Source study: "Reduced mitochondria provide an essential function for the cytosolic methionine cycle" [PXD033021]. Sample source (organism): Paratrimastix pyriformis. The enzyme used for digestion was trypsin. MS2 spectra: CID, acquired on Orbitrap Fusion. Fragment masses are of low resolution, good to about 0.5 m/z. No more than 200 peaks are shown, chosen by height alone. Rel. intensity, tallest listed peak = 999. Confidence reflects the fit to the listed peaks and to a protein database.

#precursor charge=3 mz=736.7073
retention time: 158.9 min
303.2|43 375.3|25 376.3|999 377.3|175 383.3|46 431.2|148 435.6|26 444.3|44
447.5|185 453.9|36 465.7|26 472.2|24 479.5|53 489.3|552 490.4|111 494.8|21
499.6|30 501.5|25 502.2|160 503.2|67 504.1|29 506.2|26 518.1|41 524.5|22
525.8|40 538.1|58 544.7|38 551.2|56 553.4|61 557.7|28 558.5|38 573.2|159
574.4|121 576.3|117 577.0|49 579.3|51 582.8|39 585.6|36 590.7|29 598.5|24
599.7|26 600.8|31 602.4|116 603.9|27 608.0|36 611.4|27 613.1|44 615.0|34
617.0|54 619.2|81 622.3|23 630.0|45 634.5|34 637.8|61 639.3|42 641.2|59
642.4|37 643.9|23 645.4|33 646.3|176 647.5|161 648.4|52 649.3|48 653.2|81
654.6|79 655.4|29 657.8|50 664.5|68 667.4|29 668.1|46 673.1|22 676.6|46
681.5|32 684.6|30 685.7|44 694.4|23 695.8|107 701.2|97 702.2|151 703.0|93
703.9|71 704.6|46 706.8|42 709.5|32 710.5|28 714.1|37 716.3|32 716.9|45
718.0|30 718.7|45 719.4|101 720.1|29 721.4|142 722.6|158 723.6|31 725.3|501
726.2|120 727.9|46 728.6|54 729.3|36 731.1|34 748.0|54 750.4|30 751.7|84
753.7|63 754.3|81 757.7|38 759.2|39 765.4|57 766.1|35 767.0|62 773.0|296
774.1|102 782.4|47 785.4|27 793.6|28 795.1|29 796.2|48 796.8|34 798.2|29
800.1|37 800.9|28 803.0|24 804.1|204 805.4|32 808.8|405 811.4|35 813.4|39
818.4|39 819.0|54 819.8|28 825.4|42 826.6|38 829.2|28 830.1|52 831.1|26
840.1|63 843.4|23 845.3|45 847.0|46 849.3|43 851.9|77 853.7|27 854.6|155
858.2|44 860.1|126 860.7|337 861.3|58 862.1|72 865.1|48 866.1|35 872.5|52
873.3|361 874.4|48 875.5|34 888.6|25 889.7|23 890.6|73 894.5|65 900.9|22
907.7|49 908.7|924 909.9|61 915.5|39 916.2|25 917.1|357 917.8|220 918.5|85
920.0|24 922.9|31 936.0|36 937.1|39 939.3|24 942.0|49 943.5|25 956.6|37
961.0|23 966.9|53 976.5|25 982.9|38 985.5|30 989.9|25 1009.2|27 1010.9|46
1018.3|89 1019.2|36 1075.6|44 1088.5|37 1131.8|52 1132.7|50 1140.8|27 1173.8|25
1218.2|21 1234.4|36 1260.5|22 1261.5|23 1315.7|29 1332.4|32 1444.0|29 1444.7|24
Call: (ac)-MEAGAAEGDNQVVEYLLK(tmt)
Est. probability: 99%
Formula: C93[13C]4H155N22[15N]O33S; Theoretical neutral mass: 2207.0983 Da; Precursor error: +0.8 ppm; Bonds covered: 13 of 17; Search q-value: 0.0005; Observed mass: 2207.100 Da; Residues the ladder does not order: D9-V13
Peak identities: 303.2 -> b2, 376.3 -> y1, 377.3 -> y1 isotope, 431.2 -> b4, 489.3 -> y2, 490.4 -> y2 isotope, 502.2 -> b5, 503.2 -> b5 isotope, 573.2 -> b6, 602.4 -> y3, 702.2 -> b7, 722.6 -> b14^2, 725.3 -> y10^2, 754.3 -> y11^2, 804.1 -> b15^2, 860.7 -> b16^2, 894.5 -> y5, 917.1 -> b17^2, 917.8 -> y15^2, 1018.3 -> y17^2